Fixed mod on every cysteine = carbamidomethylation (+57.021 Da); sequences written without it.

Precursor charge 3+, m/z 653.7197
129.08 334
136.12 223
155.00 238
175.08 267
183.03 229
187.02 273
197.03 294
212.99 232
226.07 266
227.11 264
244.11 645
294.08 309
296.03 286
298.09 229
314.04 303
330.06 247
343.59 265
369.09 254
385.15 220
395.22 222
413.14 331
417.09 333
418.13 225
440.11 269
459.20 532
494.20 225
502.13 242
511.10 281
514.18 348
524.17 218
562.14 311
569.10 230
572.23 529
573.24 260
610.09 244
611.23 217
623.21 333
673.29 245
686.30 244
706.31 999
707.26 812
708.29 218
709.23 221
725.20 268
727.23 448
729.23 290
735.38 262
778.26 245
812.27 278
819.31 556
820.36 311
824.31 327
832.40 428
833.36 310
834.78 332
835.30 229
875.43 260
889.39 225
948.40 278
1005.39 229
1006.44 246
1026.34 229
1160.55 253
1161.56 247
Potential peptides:
- IPGIDRPAIGAVLPTMIPK | 90%
Mods: none
Theoretical neutral mass: 1958.1387 Da
Intensity explained: 13%
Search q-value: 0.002
Taxon: Trichodesmium erythraeum
Neutral mass: 1958.137 Da
Order not fixed by the main ion series: I1-P2, G3-I9, G10-V12, P14-I17, P18-K19
Fragment annotation: 129.08 is y1-H2O; 183.03 is a2; 226.07 is y2-H2O; 244.11 is y2; 514.18 is y10^2; 686.30 is y6; 875.43 is y17^2; 1160.55 is b12

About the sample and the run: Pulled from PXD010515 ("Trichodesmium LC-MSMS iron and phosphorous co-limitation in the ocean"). The analysed material came from Trichodesmium erythraeum IMS101. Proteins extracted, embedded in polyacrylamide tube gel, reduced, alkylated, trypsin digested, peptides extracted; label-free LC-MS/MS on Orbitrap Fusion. Sample conditions: strain: IMS101. Digest: trypsin. Data were collected on Orbitrap Fusion. The fragment scans are low resolution (about ±0.5 m/z).